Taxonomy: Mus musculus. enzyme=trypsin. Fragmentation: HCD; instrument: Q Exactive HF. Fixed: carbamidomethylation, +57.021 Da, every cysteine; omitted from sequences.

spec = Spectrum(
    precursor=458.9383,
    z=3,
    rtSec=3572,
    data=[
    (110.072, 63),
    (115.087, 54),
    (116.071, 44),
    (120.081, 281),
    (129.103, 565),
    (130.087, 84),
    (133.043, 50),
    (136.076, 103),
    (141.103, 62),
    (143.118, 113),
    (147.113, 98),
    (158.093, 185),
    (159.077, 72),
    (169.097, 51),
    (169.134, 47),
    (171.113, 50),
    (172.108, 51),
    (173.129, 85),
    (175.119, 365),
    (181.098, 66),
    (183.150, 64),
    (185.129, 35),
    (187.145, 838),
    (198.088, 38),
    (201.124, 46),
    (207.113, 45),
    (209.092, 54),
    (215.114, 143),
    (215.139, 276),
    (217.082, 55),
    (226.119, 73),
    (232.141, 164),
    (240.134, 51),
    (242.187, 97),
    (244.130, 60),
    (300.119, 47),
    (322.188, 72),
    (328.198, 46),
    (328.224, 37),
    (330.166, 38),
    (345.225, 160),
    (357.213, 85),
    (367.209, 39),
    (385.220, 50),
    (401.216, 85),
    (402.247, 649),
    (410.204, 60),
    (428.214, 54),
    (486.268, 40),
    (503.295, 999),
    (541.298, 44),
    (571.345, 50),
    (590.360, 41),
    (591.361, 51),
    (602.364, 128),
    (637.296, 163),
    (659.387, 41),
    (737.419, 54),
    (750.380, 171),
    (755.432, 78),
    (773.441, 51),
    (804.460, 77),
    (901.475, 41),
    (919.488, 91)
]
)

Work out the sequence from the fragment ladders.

Neutral mass 1373.793 Da (precursor m/z 458.9383, 3+).

y series, read from the C-terminus, beginning at water plus a proton (19.018):
y1 175.119: +156.101 = R
y2 232.141: +57.022 = G
y3 345.225: +113.084 = L/I
y4 402.247: +57.022 = G
y5 503.295: +101.048 = T
y6 602.364: +99.069 = V
y8 804.460: +202.096 = tentatively A + M, or T + T, order unknown
y9 919.488: +115.028 = D
What remains between the final y ion and the whole peptide (MH+)? 455.31 = unidentified residues

For the b series, read from the N-terminus and start from a proton (1.007):
b2 215.139: +214.132 = tentatively L/I + T, order unknown
b3 328.224: +113.085 = L/I
b5 571.345: +243.121 = tentatively D + K, or R + S, order unknown
b7 773.441: +202.096 = tentatively A + M, or T + T, order unknown

Between the cleavages of b 328.224 and y 919.488, by the precursor mass: 128.10 = K

From these steps alone: <gap 214.132>LKD<gap 202.096>VTGLGR. Mass does not tell L from I, so L stands for either.

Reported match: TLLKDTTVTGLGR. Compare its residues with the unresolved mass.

Gap 214.132 -> TL (214.132)
Gap 202.096 -> TT (202.095)
Peptide mass: 1373.788 Da (calculated).

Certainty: 99%
Interpreted peaks:
* 143.12 = int GL-CO
* 158.09 = y1-NH3
* 159.08 = int TG
* 171.11 = int GL
* 173.13 = int TV-CO
* 175.12 = y1
* 187.15 = a2
* 201.12 = int TV
* 215.11 = y2-NH3
* 215.14 = b2
* 217.08 = int DT
* 232.14 = y2
* 242.19 = int LK
* 244.13 = int KD
* 328.20 = y3-NH3
* 328.22 = b3
* 345.23 = y3
* 357.21 = int LKD
* 385.22 = y4-NH3
* 402.25 = y4
* 486.27 = y5-NH3
* 503.30 = y5
* 571.35 = b5
* 602.36 = y6
* 755.43 = b7-H2O
* 773.44 = b7
* 804.46 = y8
* 901.48 = y9-H2O
* 919.49 = y9